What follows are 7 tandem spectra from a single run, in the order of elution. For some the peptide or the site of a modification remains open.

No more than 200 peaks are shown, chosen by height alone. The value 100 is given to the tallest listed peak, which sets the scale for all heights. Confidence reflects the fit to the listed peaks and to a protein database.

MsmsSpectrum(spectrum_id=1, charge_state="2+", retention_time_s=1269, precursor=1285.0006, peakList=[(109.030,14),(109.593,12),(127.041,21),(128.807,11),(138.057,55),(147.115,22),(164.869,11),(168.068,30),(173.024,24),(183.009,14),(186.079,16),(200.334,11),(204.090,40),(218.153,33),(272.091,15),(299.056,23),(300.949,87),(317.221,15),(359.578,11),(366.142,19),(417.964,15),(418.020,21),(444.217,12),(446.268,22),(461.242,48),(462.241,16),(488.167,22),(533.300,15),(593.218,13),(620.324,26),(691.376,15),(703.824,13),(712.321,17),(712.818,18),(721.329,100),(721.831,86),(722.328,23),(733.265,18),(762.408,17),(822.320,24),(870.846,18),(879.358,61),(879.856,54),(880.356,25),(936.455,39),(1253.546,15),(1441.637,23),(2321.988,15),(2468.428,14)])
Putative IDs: unknown

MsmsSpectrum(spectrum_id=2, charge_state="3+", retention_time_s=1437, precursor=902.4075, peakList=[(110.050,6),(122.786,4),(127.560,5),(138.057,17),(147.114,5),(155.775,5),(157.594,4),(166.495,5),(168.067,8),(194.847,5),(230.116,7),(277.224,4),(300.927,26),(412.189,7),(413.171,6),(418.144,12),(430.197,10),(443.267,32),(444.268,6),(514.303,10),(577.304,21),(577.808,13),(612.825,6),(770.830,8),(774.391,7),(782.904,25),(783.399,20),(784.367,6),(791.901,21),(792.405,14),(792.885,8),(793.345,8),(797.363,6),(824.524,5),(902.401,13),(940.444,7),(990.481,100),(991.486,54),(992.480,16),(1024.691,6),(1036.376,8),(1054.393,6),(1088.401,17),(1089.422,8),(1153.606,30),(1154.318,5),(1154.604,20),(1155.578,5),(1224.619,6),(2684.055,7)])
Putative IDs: not identified

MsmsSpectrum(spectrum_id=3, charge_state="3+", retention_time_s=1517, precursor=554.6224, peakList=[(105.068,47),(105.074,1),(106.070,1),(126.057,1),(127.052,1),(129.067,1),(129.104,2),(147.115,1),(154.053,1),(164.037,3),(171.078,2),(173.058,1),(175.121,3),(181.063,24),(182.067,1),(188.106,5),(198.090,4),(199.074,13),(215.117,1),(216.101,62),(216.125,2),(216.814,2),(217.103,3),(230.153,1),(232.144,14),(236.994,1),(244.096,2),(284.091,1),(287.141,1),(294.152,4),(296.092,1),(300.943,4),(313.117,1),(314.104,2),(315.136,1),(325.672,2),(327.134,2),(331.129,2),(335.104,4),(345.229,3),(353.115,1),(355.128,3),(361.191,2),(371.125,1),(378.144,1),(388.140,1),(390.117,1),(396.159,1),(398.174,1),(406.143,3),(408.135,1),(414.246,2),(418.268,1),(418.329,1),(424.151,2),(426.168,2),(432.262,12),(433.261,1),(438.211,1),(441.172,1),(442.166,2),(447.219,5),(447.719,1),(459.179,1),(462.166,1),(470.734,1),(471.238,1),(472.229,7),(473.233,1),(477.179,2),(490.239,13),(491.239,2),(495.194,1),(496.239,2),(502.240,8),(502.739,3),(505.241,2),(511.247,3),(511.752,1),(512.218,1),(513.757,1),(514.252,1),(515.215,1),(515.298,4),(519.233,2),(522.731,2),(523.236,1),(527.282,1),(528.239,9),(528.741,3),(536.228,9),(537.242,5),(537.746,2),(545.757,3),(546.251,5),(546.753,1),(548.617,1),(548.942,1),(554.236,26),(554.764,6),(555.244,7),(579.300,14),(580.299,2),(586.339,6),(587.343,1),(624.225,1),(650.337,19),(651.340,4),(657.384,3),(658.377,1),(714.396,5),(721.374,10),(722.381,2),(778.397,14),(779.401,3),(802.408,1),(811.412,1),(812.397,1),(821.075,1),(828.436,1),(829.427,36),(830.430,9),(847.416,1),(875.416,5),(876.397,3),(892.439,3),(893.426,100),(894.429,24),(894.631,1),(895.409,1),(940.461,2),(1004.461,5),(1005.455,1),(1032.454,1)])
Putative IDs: no reliable match

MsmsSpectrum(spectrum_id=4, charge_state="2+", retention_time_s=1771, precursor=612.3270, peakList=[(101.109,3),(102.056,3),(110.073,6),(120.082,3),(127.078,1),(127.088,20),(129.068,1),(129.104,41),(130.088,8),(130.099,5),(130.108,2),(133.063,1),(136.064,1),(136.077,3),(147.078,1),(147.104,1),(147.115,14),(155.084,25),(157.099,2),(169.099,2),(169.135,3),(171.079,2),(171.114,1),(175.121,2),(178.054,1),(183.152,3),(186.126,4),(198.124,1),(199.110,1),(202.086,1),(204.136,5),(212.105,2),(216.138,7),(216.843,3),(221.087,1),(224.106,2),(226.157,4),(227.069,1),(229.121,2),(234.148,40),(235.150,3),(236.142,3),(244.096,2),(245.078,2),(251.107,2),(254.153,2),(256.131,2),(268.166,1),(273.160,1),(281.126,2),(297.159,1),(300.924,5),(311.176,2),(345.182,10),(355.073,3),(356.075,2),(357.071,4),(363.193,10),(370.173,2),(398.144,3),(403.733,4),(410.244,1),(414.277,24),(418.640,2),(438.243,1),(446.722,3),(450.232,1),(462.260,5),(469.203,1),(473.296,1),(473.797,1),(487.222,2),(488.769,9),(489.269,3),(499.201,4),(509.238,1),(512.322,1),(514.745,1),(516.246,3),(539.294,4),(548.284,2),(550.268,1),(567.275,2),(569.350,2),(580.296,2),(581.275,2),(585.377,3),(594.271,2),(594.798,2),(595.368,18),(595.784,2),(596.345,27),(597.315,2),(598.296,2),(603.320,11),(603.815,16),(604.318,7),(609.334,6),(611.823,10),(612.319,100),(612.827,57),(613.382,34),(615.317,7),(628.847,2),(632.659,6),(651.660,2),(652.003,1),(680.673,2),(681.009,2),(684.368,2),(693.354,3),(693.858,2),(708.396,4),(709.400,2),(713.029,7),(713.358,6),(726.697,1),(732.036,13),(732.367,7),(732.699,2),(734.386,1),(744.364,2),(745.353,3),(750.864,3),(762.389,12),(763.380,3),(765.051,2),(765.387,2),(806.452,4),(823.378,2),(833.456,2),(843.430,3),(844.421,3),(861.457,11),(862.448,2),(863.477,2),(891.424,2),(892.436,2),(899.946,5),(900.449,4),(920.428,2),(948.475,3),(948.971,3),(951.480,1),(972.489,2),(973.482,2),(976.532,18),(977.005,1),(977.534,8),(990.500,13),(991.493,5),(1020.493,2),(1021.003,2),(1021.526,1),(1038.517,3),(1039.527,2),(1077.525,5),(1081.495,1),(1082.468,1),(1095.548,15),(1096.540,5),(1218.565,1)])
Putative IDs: {"KSGKLATEM(+15.99)DK": "35%"}
Fragment annotation:
ion	m/z
a1	101.109
immonium E	102.056
y1-H2O	129.104
y1-NH3	130.088
y1-H2O isotope	130.108
y1	147.115
b2-H2O	198.124
b2-NH3	199.110
b2	216.138
b3-NH3	256.131
b3	273.160
y3-CH4SO	345.182
y10²⁺	548.284
b6	585.377
precursor-H2O²⁺	603.320
precursor-NH3²⁺	603.815
precursor-NH3²⁺ isotope	604.318
y8	951.480
y9-H2O	990.500
b10	1077.525
y10	1095.548

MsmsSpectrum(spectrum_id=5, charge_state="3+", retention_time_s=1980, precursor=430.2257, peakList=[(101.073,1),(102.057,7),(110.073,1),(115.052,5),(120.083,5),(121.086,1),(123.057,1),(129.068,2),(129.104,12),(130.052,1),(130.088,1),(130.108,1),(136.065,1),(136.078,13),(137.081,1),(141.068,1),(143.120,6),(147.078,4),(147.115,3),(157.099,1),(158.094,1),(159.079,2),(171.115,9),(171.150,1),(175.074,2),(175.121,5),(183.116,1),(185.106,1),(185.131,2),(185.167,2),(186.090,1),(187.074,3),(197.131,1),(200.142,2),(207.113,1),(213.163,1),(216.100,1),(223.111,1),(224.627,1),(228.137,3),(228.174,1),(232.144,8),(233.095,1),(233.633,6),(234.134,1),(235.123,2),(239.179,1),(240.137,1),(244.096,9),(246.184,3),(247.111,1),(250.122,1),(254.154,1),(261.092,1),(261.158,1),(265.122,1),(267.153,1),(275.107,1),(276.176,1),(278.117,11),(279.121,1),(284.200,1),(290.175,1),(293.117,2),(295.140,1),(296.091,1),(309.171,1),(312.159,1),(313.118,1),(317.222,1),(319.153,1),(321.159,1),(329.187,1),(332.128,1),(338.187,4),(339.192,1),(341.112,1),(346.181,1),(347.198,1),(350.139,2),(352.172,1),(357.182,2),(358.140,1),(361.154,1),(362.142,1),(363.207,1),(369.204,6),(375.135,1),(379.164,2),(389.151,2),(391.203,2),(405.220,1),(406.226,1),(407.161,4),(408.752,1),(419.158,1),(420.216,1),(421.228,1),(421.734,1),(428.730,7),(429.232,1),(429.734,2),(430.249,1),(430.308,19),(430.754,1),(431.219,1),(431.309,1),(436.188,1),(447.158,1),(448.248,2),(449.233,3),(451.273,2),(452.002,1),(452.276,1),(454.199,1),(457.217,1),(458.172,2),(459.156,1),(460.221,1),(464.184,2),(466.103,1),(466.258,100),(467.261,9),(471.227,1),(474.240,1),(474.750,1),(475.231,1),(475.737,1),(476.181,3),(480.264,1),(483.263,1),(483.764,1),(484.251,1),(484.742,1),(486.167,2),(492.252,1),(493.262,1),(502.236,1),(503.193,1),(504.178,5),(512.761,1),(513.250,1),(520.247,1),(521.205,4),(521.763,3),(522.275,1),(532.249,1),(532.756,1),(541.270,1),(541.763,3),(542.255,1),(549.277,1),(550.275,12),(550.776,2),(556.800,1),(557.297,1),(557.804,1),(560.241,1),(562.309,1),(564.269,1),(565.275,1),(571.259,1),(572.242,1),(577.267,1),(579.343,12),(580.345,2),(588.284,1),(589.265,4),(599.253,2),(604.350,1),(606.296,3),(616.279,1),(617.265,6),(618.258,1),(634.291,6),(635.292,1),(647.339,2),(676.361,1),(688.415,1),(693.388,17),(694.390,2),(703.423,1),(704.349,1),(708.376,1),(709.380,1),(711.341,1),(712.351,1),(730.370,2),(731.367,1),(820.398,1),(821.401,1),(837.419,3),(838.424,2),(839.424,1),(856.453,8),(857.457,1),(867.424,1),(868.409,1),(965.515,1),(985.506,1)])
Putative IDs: unknown

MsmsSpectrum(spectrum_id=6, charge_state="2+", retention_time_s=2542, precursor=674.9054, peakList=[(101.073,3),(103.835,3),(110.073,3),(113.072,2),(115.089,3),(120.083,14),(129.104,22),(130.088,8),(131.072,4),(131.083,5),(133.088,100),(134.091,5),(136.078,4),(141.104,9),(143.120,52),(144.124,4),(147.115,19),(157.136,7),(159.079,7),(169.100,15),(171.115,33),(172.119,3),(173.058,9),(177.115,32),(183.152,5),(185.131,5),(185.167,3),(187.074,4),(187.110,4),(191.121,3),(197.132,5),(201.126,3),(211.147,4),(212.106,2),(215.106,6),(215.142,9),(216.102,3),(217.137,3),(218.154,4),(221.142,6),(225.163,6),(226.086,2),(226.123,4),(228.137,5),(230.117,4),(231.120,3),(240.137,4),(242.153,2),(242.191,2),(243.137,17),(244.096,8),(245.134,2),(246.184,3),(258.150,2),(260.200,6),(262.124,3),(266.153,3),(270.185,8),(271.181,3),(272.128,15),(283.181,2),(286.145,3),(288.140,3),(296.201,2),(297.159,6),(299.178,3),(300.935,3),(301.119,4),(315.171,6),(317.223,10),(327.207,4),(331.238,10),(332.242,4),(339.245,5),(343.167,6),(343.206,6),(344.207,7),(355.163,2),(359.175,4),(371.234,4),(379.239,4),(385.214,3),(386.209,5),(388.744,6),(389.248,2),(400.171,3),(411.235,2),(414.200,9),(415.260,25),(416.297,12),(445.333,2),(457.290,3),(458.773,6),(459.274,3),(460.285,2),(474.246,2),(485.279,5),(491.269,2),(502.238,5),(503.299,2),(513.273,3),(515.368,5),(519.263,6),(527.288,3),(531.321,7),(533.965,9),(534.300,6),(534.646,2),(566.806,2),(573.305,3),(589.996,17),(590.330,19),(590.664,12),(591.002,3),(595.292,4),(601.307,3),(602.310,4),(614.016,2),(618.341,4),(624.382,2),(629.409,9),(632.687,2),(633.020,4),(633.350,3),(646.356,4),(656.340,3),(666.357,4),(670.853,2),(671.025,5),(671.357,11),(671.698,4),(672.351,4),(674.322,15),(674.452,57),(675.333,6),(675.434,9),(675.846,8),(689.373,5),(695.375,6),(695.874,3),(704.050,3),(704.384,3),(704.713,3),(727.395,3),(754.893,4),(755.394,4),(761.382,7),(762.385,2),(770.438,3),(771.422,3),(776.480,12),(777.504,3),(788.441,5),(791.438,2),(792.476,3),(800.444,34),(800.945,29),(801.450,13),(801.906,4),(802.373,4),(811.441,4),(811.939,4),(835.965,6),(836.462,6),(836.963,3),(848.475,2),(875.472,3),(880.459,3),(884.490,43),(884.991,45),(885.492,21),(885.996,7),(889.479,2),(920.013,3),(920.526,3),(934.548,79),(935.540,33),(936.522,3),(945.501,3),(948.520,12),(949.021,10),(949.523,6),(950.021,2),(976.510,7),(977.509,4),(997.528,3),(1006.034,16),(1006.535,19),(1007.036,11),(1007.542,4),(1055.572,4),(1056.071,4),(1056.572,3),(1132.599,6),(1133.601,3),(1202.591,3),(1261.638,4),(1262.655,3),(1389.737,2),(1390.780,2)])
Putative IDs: unknown

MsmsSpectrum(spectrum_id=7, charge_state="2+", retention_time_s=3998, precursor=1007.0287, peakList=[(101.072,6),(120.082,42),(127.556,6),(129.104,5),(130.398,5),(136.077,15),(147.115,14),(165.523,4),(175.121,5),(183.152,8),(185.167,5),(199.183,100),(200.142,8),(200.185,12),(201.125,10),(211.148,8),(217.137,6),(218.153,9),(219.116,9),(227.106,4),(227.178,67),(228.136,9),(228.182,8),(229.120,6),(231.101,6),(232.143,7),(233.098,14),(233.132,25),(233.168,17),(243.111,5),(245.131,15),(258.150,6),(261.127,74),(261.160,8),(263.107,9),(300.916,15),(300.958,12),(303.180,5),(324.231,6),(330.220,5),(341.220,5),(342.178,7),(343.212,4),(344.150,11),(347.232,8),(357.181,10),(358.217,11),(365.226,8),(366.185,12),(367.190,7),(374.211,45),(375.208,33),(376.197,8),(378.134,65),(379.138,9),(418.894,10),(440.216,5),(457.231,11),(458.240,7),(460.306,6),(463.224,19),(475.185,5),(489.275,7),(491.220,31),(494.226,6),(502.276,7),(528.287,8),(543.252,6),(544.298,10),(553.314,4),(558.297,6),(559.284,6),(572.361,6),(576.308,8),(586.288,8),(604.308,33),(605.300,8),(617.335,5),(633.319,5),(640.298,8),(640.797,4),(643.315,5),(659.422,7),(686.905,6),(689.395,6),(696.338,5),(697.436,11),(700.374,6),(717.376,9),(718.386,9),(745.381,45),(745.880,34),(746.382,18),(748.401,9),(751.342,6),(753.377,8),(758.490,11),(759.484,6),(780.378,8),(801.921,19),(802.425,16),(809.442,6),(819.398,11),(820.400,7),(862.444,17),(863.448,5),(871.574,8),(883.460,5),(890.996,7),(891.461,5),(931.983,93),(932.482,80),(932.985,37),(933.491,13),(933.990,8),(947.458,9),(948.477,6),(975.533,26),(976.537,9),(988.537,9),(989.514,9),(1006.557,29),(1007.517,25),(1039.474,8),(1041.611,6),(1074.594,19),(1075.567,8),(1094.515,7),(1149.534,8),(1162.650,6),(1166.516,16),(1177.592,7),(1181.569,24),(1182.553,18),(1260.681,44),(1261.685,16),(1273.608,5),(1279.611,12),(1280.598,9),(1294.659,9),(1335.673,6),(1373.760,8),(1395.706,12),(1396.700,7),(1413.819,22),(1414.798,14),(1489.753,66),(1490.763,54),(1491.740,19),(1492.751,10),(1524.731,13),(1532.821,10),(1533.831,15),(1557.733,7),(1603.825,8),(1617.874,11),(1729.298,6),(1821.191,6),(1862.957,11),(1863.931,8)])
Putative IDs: none found

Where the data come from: Sample conditions: material: bacterial cells; medium: meat simulation medium; time: exponential growth phase. The sample was digested using trypsin. Instrument = Q Exactive HF-X; fragmentation = HCD.